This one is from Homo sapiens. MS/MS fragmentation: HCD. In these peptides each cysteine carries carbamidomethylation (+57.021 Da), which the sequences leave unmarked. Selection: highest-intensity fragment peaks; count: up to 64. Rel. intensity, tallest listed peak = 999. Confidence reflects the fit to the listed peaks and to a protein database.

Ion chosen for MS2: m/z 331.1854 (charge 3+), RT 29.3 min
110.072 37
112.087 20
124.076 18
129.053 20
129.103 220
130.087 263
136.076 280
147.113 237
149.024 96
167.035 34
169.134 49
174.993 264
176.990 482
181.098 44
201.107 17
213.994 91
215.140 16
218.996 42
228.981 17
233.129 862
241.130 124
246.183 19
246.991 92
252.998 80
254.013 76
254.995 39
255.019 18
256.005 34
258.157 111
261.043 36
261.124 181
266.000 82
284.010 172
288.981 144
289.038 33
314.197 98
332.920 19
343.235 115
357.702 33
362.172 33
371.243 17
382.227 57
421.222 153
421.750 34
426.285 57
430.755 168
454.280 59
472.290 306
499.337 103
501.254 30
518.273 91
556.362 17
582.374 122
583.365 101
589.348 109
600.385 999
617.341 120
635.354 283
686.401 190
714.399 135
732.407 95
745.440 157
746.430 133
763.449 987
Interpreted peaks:
- 112.087: immonium R-NH3
- 129.103: y1-H2O
- 130.087: y1-NH3
- 136.076: immonium Y
- 147.113: y1
- 201.107: a2
- 233.129: internal PY-CO
- 246.183: y2
- 258.157: internal TR
- 261.124: internal PY
- 343.235: y3
- 362.172: internal PYT
- 382.227: y6^2
- 421.222: internal YTR
- 421.750: y7-H2O^2
- 430.755: y7^2
- 454.280: internal TRPV
- 499.337: y4
- 518.273: internal PYTR
- 582.374: y5-H2O
- 583.365: y5-NH3
- 600.385: y5
- 714.399: internal PYTRPV
- 745.440: y6-H2O
- 763.449: y6
Candidate sequences:
- MPYTRPVK	99%
Modified residues: none
Chemical formula: C45H74N12O11S
Precursor mass error: +2.3 ppm
Explained intensity: 60%
Protein: WD repeat-containing protein 44 (WDR44, Q5JSH3)
Residues: 477-484
Protein's organism: Homo sapiens
Precursor neutral mass: 990.534 Da